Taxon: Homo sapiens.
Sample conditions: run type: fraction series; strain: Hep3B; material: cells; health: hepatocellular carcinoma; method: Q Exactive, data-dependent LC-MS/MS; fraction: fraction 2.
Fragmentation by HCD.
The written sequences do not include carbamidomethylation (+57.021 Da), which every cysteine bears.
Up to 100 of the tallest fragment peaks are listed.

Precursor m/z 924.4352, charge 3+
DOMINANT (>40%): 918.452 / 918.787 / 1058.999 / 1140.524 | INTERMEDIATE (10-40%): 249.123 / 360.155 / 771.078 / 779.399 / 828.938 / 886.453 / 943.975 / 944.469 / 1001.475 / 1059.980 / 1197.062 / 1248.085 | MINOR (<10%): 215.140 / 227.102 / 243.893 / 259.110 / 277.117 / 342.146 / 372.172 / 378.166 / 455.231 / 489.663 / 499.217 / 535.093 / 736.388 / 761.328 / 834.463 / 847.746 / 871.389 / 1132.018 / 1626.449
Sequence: EFTIYDDDDVSPFLEGLEERPQR as its M+1 isotope (probable)
Bonds covered: 9 of 22
From protein: Proteasome subunit alpha type-1 (PSMA1, P25786)
Location: 220-242
Order taken from the database: E1-F2, S11-R23
Peak annotations: int. TI at 215.140; a2 at 249.123; b2-H2O at 259.110; b2 at 277.117; b3-H2O at 360.155; b3 at 378.166; y13++ at 779.399; y14++ at 828.938; y15++ at 886.453; y16++ at 943.975; y16++ M+1 at 944.469; y17++ at 1001.475; y18++ at 1058.999; y19-NH3++ at 1132.018; y19++ at 1140.524; y20++ at 1197.062